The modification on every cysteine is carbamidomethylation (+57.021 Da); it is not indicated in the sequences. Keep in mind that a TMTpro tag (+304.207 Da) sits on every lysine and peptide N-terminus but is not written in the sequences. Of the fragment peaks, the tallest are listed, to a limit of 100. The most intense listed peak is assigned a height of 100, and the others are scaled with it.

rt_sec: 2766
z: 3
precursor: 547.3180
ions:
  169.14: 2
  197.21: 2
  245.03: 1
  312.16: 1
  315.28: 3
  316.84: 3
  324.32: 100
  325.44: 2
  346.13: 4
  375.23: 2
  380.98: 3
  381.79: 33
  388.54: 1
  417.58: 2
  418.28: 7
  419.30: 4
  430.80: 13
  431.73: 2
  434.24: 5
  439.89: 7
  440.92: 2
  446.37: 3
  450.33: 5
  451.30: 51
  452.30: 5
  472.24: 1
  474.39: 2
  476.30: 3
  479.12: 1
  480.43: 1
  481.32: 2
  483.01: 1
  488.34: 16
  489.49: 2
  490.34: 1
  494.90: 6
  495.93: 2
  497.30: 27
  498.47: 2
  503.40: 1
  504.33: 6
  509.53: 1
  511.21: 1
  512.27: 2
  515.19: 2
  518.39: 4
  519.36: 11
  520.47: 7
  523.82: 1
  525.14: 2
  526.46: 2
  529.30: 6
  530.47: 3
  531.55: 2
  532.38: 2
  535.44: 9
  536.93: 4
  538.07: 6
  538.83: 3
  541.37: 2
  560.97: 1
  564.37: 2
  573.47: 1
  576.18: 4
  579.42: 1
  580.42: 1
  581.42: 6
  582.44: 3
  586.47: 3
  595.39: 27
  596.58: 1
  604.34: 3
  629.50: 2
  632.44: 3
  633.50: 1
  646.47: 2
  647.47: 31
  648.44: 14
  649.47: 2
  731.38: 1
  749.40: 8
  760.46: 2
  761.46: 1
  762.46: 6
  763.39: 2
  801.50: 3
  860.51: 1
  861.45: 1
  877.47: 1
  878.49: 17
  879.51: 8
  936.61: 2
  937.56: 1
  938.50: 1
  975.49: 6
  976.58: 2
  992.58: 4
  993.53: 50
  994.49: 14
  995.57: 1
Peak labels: y1 (451.30), y3 (647.47), y3++ (324.32), y4 (762.46), y4++ (381.79), y5++ (446.37), y6 (992.58), b1 (418.28), b2 (519.36), b4 (749.40), b4++ (375.23), b5 (878.49), b5++ (439.89), b6 (993.53), b8++ (595.39), b5-H2O++ (430.80), y1 13C (452.30), y4 13C (763.39), b5 13C (879.51), b6 13C (994.49)
Candidates:
  ITETEDPVK [confident, 99%]
Modified residues: only the fixed ones
Theoretical neutral mass: 1638.9325 Da

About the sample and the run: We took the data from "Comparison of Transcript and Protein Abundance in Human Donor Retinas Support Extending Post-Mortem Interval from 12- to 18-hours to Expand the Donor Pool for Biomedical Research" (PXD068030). Sample origin: Homo sapiens. Conditions of this sample: material: retina (macular punch inferior to fovea); mixed in multiplex: post-mortem interval 12 h and 18 h, 7 donors; fraction: high pH fraction 21% acetonitrile. Digestion of the proteins employed trypsin. For these measurements the instrument was Orbitrap Eclipse and fragmentation was done by CID. Expect fragment mass errors of up to 0.5 m/z.